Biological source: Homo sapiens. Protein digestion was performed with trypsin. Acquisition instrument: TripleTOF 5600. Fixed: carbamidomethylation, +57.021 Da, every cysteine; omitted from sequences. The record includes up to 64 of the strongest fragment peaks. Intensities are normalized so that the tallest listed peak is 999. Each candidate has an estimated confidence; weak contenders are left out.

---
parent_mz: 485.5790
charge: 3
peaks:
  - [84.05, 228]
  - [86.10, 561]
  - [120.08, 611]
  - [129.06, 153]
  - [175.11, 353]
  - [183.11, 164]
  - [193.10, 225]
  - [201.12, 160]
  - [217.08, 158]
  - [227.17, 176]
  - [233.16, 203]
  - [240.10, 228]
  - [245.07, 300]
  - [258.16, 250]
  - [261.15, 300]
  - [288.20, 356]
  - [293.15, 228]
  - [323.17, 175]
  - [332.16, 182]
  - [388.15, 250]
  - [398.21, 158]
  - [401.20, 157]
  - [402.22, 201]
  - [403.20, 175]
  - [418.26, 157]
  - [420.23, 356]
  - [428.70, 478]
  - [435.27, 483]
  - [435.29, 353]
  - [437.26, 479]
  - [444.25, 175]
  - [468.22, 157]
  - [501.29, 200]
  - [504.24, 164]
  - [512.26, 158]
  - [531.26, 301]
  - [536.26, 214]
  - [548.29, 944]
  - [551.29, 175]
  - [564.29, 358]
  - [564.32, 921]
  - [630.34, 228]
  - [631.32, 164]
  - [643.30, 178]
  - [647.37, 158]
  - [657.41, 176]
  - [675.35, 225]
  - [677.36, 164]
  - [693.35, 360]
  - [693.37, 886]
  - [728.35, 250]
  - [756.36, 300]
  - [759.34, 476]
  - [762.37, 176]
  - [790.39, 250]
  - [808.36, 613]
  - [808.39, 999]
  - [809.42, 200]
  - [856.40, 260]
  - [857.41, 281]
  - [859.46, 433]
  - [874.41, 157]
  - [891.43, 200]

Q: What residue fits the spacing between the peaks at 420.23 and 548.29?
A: It works out to 128.06, which fits glutamine (Q) (residue mass 128.06).

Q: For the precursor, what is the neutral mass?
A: 1453.715 Da, which is the difference m/z − 1.00728 multiplied by 3.

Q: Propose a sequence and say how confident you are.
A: KYQQVDEEFLR
Probability: 99%
Close rivals: none

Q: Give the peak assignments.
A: 288.20 is y2, 435.27 is y3, 564.32 is y4, 693.35 is y5, 808.39 is y6, 420.23 is b3, 548.29 is b4, 762.37 is b6, 891.43 is b7, 675.35 is y5-18, 402.22 is b3-18, 403.20 is b3-17, 531.26 is b4-17, 874.41 is b7-17, 84.05 is Imm-E-18, 86.10 is Imm-L/I, 120.08 is Imm-F

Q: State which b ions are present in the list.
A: b3, b4, b6 and b7.

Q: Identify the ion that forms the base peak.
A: m/z 808.39 = y6; the last 6 residues (DEEFLR), charge 1+.